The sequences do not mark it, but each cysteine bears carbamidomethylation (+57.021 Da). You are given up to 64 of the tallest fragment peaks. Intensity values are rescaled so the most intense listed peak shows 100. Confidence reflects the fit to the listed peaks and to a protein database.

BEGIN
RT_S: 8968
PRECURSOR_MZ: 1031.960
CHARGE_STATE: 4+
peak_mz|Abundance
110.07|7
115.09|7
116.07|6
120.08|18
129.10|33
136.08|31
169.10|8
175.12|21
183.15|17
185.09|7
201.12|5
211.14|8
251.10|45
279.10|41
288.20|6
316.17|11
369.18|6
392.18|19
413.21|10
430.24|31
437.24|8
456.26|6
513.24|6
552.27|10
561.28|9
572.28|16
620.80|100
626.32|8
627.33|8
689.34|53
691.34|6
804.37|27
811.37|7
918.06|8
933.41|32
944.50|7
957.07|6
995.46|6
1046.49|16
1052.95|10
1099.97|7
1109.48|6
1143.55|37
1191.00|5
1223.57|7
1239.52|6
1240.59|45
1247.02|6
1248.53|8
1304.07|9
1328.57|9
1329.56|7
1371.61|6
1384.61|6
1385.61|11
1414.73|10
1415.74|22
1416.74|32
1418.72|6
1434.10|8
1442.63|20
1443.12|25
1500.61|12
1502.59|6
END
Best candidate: DYLLCDYNRDGDSYRSPWSNKYDPPLEDGAMPSAR via the M+1 peak
Confidence: 65%
Other contenders: DYLLCDYNRDGDSYRSPWSN(deam)KYDPPLEDGAMPSAR (20%); other (15%)
A deamidated peptide is hard to tell from a heavier isotope of the unmodified one.
From protein: F-actin-capping protein subunit beta (CAPZB, P47756); Location: 58-92; Taxon: Homo sapiens
Identified fragments, taking the likeliest candidate: y12²⁺ = 620.80; y7 = 689.34; a2 = 251.10; y12 = 1240.59; b2 = 279.10; y11 = 1143.55; y9 = 933.41; y4 = 430.24; immonium Y = 136.08; y8 = 804.37; y1 = 175.12; b23²⁺ = 1442.63; b3 = 392.18; internal PL-CO = 183.15; y10 = 1046.49; y11²⁺ = 572.28; b12 = 1500.61; y3-NH3 = 316.17; internal PPLED = 552.27; y4-NH3 = 413.21; b10 = 1328.57; y5 = 561.28; internal PPLE = 437.24; internal PL = 211.14; b23-NH3²⁺ = 1434.10; y12-NH3 = 1223.57; internal SP = 185.09; b20²⁺ = 1239.52

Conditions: The sample derives from Homo sapiens. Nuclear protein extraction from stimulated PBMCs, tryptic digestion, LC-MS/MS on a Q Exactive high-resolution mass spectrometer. Sample details: material: peripheral blood mononuclear cells; treatment: inflammatory stimulation; extract: nuclear proteins; method: Q Exactive LC-MS/MS. Protein digestion was performed with trypsin. Ions fragmented via HCD.